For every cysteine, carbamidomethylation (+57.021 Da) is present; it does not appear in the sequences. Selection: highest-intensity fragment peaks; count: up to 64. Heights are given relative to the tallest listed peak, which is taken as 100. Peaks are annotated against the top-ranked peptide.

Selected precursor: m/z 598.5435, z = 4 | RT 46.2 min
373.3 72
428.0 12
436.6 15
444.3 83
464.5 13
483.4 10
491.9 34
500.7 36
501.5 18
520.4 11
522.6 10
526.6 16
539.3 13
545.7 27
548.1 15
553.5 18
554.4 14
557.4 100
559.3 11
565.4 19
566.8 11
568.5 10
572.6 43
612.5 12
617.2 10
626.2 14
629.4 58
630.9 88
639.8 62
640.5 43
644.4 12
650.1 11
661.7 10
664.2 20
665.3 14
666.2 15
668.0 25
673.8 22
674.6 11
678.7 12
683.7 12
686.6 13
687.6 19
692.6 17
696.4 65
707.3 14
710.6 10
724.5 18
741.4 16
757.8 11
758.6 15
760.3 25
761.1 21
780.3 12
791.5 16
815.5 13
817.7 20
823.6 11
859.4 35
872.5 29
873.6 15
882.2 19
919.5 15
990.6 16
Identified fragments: y3 at 373.3 | y4 at 444.3 | y10++ at 500.7 | y11++ at 557.4 | y5 at 572.6 | y6 at 629.4 | b11-H2O++ at 630.9 | b11++ at 639.8 | y13++ at 664.2 | y14++ at 692.6 | b12++ or b6-H2O at 696.4 | y7-NH3 at 741.4 | y15++ at 757.8 | y8 at 815.5 | b15++ at 817.7 | y9 at 872.5 | y9 13C at 873.6 | b16++ at 882.2
Best candidate: EEVKEVYMGNVIQGGEGQAPTR (very strong, 99%)
Mods: none
Calculated mass: 2390.1536 Da
Precursor mass error: -3.6 ppm
Cleavages seen: 12 of 21
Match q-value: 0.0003

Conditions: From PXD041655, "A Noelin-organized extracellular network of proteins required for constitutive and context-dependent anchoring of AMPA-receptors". Organisms in this study: Mus musculus and Rattus norvegicus. Sample details: method: Orbitrap Elite, nanoLC-MS/MS, CID top-10, positive; genotype: wild type; treatment: affinity purification with anti-GluA1-4 antibody mix. Cleaved with trypsin. The method of fragmentation was CID. Fragment m/z values are accurate only to about 0.5.